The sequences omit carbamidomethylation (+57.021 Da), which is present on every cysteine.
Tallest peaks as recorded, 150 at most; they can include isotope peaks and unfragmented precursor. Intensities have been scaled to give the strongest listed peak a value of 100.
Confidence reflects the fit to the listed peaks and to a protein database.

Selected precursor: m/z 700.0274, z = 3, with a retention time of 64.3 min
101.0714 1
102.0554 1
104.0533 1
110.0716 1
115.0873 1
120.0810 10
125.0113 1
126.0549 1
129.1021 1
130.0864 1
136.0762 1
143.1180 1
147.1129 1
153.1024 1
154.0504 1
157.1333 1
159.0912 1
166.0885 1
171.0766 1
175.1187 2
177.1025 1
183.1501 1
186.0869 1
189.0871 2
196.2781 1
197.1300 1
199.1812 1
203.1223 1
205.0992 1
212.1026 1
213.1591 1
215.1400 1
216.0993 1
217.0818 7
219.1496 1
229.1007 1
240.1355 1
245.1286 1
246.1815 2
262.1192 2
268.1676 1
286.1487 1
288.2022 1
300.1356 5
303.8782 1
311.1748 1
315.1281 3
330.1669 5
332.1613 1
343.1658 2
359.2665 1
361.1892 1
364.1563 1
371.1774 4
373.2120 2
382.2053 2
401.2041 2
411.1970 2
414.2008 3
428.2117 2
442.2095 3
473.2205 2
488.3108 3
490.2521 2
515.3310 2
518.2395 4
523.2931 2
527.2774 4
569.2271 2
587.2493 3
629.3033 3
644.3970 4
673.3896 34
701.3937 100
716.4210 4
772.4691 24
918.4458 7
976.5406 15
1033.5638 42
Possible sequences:
1. SEIAPMAAFFGGFVGQEIVK (prob. 99%)
Chemical formula: C98H148N22O27S | Calculated monoisotopic mass: 2097.0605 Da | Precursor mass error: -0.1 ppm | Intensity explained: 53% | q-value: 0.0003 | From protein: Ubiquitin-like 1-activating enzyme E1A (PPAR00522_LOCUS17357, A0A7S0VEH5)
Explained peaks: imm. Q = 101.07; imm. E = 102.06; imm. M = 104.05; imm. F = 120.08; y1-H2O = 129.10; y1-NH3 = 130.09; y1 = 147.11; internal-FG-CO = 177.10; internal-GQ = 186.09; a2 = 189.09; internal-FG = 205.10; internal-IV = 213.16; b2 = 217.08; internal-PM = 229.10; y2 = 246.18; internal-FGG = 262.12; internal-GQE = 315.13; b3 = 330.17; y3 = 359.27; internal-GGFV = 361.19; internal-APMA = 371.18; a4 = 373.21; b4 = 401.20; internal-VGQE = 414.20; internal-GQEI = 428.21; y4 = 488.31; b6 = 629.30; y6 = 673.39; y7 = 772.47; b9 = 918.45; y9 = 976.54; y10 = 1033.56

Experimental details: The sample originates from Polytomella sp. SAG 198.80. Sample details: strain: SAG 198.80; material: cells; medium: HBP medium with butyrate (1 gC/L); time: exponential growth phase. The sample was digested using trypsin. Measurements were performed with Q Exactive HF as the instrument.